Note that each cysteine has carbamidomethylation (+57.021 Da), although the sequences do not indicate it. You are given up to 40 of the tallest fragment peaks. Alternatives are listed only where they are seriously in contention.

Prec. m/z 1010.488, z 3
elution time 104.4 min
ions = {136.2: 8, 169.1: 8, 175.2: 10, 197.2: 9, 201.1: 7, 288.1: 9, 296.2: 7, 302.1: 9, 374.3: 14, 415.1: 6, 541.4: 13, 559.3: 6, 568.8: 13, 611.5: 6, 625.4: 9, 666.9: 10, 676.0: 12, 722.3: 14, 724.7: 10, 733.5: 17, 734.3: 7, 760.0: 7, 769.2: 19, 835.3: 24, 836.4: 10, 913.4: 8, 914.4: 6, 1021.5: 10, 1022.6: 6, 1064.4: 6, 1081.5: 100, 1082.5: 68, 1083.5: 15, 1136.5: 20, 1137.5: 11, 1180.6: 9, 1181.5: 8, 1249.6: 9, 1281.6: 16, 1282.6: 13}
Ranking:
1) RDAESYLGEDITDAVITVPAYFNDAQR, 99%
Molecular formula: C132H201N35O47
Matched intensity: 84%
Cleavages seen: 16 of 26
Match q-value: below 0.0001
Source protein: Chaperone protein DnaK (dnaK, A0QQC8)
Location: 101-127
Neutral mass: 3028.442 Da
Identified fragments:
  136.2 imm. Y
  175.2 y1+
  302.1 y5++
  374.3 y3+
  541.4 y9++ or b5-H2O+
  559.3 b5+
  568.8 b10++
  625.4 b11++
  676.0 b12++
  722.3 b6+
  733.5 b13++
  760.0 b14-H2O++
  769.2 b14++
  835.3 b7+
  836.4 b7+ M+1
  913.4 y7+
  914.4 y7+ M+1
  1021.5 b9+
  1022.6 b9+ M+1
  1064.4 y9-NH3+
  1081.5 y9+
  1082.5 y9+ M+1
  1136.5 b10+
  1137.5 b10+ M+1
  1180.6 y10+
  1181.5 y10+ M+1
  1249.6 b11+
  1281.6 y11+
  1282.6 y11+ M+1

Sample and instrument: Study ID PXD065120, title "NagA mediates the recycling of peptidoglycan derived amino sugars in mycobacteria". Origin (species): Mycolicibacterium smegmatis. Experimental condition: material: whole cells; medium: Middlebrook 7H9; time: mid-exponential phase (OD600 0.8); genotype: nagA deletion mutant. enzyme=trypsin. The peptides were measured on Orbitrap Fusion. The fragment scans are low resolution (about ±0.5 m/z).